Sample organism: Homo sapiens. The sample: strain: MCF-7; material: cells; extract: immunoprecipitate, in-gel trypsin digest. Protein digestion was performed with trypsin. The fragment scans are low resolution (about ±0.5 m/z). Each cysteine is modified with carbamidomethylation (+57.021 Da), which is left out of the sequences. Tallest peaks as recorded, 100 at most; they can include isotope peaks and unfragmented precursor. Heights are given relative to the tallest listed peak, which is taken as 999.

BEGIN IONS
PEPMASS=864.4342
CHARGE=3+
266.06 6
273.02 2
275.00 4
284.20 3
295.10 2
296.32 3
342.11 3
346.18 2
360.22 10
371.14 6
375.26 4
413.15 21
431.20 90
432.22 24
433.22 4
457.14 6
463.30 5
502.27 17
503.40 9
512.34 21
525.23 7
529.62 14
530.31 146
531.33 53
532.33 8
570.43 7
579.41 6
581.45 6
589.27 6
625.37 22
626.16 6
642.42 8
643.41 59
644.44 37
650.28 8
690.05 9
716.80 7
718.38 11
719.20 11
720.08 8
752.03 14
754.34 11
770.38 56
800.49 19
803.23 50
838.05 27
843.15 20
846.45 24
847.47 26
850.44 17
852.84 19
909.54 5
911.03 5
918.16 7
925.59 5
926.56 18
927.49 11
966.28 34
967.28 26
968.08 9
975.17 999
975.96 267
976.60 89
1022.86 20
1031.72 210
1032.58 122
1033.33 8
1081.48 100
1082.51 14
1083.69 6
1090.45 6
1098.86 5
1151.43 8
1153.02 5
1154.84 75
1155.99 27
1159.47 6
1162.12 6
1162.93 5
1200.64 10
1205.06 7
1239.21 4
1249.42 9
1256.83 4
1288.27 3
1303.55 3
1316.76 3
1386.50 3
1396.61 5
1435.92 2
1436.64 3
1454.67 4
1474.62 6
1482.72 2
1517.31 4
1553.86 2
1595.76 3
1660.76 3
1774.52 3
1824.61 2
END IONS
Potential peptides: {"(+26)-ASVM(ox)VLPNSNTPAADLEVQQATHR": "low, 40%", "other": "low, 60%"}
Ions assigned: 975.17 y18^2+, 1031.72 y19^2+, 530.31 b5, 1081.48 y9, 431.20 b4, 1154.84 y21^2+, 643.41 b6, 770.38 y21^3+, 531.33 b5 M+1, 432.22 b4 M+1, 625.37 b6-18, 512.34 b5-18, 1082.51 y9 M+1